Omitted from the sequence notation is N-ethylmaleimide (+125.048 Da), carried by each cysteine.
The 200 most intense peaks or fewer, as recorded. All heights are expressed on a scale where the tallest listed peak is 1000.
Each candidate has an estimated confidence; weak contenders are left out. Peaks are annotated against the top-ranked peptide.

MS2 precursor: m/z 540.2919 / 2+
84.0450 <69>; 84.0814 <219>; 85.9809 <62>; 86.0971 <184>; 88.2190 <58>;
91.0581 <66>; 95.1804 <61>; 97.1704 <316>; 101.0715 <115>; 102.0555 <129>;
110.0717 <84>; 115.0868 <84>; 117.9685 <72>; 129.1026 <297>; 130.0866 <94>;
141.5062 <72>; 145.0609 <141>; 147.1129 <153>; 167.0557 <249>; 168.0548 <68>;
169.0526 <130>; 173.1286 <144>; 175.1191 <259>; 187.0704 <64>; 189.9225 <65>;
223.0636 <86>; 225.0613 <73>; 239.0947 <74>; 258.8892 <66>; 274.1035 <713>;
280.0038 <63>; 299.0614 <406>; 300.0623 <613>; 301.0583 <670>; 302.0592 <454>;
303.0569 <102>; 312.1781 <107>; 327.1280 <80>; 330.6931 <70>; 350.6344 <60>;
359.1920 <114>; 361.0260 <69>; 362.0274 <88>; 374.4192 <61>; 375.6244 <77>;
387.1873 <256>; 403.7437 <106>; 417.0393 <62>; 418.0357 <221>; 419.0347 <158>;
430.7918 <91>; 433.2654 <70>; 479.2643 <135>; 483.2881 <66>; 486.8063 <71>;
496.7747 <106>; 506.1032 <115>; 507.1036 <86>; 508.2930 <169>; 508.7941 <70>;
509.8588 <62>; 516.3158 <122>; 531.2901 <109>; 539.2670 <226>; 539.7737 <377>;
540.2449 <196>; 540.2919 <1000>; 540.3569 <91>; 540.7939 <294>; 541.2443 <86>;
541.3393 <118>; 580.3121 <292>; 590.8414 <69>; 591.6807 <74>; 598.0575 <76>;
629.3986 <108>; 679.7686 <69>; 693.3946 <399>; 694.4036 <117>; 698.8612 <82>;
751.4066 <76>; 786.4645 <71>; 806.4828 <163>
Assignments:
84.0450	Imm-E-H2O
84.0814	Imm-K-NH3
86.0971	Imm-L/I
102.0555	Imm-E
129.1026	y1-H2O
130.0866	y1-NH3
145.0609	b2
147.1129	y1
274.1035	b3
359.1920	a4
387.1873	b4
403.7437	y7++
479.2643	y4
496.7747	y9++
508.2930	precursor-CH4SO++
508.7941	precursor-CH4SO++ isotope
516.3158	y5-CH4SO
531.2901	precursor-H2O++
540.2919	precursor++
540.7939	precursor++ isotope
580.3121	y5
629.3986	y6-CH4SO
693.3946	y6
694.4036	y6 isotope
806.4828	y7
Possible identities:
  SGEIITGM[Oxidation]KK	0.99
Formula: C45H82N12O16S
Mass error: +0.0 ppm
Explained intensity: 42%
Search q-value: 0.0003
From protein: Paired amphipathic helix protein Sin3a (Sin3A, A0A0B4K765)
Location: 1164-1173
Neutral mass: 1078.569 Da
Residues the ladder does not order: G7-K9

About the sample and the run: Sample source (organism): Drosophila melanogaster. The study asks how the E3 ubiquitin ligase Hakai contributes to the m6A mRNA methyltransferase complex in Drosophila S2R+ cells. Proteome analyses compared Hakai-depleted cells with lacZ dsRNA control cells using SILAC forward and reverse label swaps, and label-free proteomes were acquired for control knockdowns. Enzyme: trypsin. Measured on Q Exactive Plus (HCD).